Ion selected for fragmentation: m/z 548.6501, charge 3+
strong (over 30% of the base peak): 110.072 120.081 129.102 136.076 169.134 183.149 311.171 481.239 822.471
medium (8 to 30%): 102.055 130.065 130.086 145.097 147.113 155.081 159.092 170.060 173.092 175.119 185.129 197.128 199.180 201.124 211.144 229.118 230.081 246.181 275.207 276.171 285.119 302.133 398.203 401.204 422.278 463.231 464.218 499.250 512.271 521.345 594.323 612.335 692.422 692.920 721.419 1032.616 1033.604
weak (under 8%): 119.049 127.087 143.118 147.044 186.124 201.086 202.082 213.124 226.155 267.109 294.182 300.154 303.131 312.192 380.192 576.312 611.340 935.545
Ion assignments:
y1: 147.113
y2: 275.207
y3: 422.278
y4: 521.345
y6: 721.419
y8: 935.545
y9: 1032.616
b2: 197.128
b3: 311.171
b4: 398.203
b5: 499.250
b6: 612.335
b8: 822.471
y1-H2O: 129.102
y1-NH3: 130.086
b4-H2O: 380.192
b5-H2O: 481.239
b6-H2O: 594.323
a2: 169.134
NST-H2O internal: 285.119
TIP-H2O internal: 294.182
AEV internal: 300.154
TAE internal: 302.133
NST internal: 303.131
TIP internal: 312.192
TAEV internal: 401.204
PITAE internal: 512.271
PITAEV internal: 611.340
immonium E: 102.055
immonium F: 120.081
Ranked matches:
  PVNSTIPITAEVFKK: very high
Elemental formula: C76H126N18O22 | Calculated monoisotopic mass: 1642.9294 Da | Mass error: -0.6 ppm | Source protein: Malate dehydrogenase, mitochondrial (MDH2, P40926) | Organism: Homo sapiens | Measured neutral mass: 1642.928 Da | Order not fixed by the main ion series: P1-V2, A10-E11

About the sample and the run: The biological material was derived from Homo sapiens. Sample conditions: strain: ZR-75-1; material: cultured breast cancer cells; health: breast carcinoma cell line; method: label-free LC-MS/MS, Q Exactive. Fragmentation: HCD.